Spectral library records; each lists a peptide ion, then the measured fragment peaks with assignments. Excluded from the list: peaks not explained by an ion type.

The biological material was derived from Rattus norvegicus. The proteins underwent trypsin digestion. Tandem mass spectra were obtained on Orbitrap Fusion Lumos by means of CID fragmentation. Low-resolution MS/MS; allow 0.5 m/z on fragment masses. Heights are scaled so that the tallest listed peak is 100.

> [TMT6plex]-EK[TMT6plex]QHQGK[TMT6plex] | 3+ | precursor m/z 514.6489
359.1	14	b1 or b2^2+
376.3	11	y1
422.8	15	b3^2+
433.3	30	y2
491.4	52	b4^2+
508.8	100	prec-H2O^3+
555.4	30	b5^2+
561.4	23	y3
562.3	4	y3 13C
592.6	33	y6^2+
844.6	4	b3
How sure: firm

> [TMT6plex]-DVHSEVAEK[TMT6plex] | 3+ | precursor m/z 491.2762
291.3	9	b3^2+
334.8	13	b4^2+
338.2	3	y4^2+
345.2	17	b1
376.3	30	y1
377.3	4	y1 13C
390.4	28	b5-H2O^2+
399.3	83	b5^2+
439.7	11	b6-H2O^2+
444.3	5	b2
446.4	3	y6^2+
448.8	100	b6^2+
484.2	35	b7^2+
485.3	98	prec-H2O^3+
487.2	3	y2-H2O
505.3	44	y2
506.2	7	y2 13C
548.9	25	b8^2+
564.4	19	y8^2+
576.3	71	y3
577.3	13	y3 13C
581.3	17	b3
582.3	3	b3 13C
668.4	2	b4
675.4	23	y4
676.3	8	y4 13C
797.5	2	b5
804.5	5	y5
891.5	4	y6
How sure: firm